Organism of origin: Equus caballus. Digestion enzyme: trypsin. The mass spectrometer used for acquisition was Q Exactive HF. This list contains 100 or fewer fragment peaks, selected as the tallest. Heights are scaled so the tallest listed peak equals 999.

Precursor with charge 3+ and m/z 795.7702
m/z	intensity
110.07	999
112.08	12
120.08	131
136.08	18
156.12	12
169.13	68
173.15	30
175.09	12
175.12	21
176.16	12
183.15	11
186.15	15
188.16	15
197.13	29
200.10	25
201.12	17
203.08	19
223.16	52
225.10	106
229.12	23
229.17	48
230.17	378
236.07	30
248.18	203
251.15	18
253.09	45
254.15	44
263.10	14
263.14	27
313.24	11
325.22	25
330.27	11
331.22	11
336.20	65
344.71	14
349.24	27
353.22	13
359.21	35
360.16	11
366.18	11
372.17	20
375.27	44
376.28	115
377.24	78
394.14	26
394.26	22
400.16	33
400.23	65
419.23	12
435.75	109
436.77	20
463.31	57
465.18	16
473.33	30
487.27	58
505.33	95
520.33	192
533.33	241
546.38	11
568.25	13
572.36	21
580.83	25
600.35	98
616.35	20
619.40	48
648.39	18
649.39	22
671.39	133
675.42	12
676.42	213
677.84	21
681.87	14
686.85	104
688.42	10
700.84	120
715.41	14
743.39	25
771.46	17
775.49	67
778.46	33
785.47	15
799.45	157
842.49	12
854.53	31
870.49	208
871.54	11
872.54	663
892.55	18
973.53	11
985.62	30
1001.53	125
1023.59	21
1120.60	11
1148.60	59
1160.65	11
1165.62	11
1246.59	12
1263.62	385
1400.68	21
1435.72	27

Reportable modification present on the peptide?
Yes. Present: a TMT 6/10/11-plex tag on the N-terminus and a TMT 6/10/11-plex tag on K18.

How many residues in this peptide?
The peptide is 18 residues long.

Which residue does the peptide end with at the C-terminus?
That is lysine (K).

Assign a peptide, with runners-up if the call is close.
(tmt)-EQLAQAMFDHIPVGVGSK(tmt) - 0.99

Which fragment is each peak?
- 376.28: y(1)
- 463.31: y(2)
- 520.33: y(3)
- 619.40: y(4)
- 676.42: y(5)
- 775.49: y(6)
- 872.54: y(7)
- 436.77: y(7)^2+
- 985.62: y(8)
- 359.21: b(1)
- 487.27: b(2)
- 600.35: b(3)
- 671.39: b(4)
- 799.45: b(5)
- 870.49: b(6)
- 1001.53: b(7)
- 1148.60: b(8)
- 1263.62: b(9)
- 1400.68: b(10)
- 700.84: b(10)^2+
- 223.16: y(2)-H2O^2+
- 854.53: y(7)-H2O
- 1246.59: b(9)-NH3
- 331.22: a(1)
- 572.36: a(3)
- 771.46: a(5)
- 842.49: a(6)
- 973.53: a(7)
- 1120.60: a(8)
- 169.13: internal PV-CO
- 175.09: internal AM-CO
- 197.13: internal PV
- 200.10: internal AQ
- 203.08: internal AM
- 225.10: internal DH-CO
- 251.15: internal HI
- 253.09: internal DH
- 254.15: internal PVG
- 263.10: internal FD
- 353.22: internal PVGV
- 366.18: internal DHI
- 394.14: internal MFD
- 400.16: internal FDH
- 465.18: internal AMFD
- 110.07: immonium H
- 120.08: immonium F
- 230.17: tag ion